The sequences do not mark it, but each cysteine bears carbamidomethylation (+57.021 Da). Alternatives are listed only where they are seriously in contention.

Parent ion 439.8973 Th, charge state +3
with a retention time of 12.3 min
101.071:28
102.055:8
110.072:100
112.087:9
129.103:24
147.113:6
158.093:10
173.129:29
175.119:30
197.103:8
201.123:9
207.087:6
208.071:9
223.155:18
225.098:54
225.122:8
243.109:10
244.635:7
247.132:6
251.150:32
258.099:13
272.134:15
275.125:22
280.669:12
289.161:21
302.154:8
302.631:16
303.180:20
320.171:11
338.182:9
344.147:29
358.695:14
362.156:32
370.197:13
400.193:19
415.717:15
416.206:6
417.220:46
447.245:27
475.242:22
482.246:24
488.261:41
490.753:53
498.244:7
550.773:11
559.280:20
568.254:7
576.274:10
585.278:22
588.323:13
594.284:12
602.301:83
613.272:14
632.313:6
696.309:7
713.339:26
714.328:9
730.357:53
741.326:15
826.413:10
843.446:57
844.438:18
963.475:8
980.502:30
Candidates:
1. LSHHLQNAQNR | 0.99
Formula: C54H88N22O17
Monoisotopic mass: 1316.6698 Da
Precursor mass error: +0.2 ppm
Bonds covered: 9 of 10
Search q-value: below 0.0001
Measured neutral mass: 1316.670 Da
Residues the ladder does not order: L1-S2
What each peak is:
m/z 101.071: immonium Q
m/z 110.072: immonium H
m/z 112.087: immonium R-NH3
m/z 158.093: y1-NH3
m/z 173.129: a2
m/z 175.119: y1
m/z 197.103: internal SH-CO
m/z 201.123: b2
m/z 207.087: internal SH-H2O
m/z 223.155: internal HL-CO
m/z 225.098: internal SH
m/z 243.109: internal QN
m/z 244.635: y4++
m/z 247.132: internal HH-CO
m/z 251.150: internal HL
m/z 272.134: y2-NH3
m/z 275.125: internal HH
m/z 289.161: y2
m/z 320.171: b3-H2O
m/z 338.182: b3
m/z 344.147: internal SHH-H2O
m/z 358.695: b6++
m/z 362.156: internal SHH
m/z 400.193: y3-NH3
m/z 415.717: b7++
m/z 417.220: y3
m/z 447.245: a4
m/z 475.242: b4
m/z 482.246: y8-NH3++
m/z 488.261: y4
m/z 490.753: y8++
m/z 550.773: y9-NH3++
m/z 559.280: y9++
m/z 585.278: y5-NH3
m/z 588.323: b5
m/z 594.284: y10-NH3++
m/z 602.301: y5
m/z 713.339: y6-NH3
m/z 730.357: y6
m/z 826.413: y7-NH3
m/z 843.446: y7
m/z 963.475: y8-NH3
m/z 980.502: y8

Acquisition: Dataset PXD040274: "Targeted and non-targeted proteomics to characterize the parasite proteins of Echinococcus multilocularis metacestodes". Organism of origin: Echinococcus multilocularis. The proteins had been digested by trypsin. Fragmentation mode: HCD.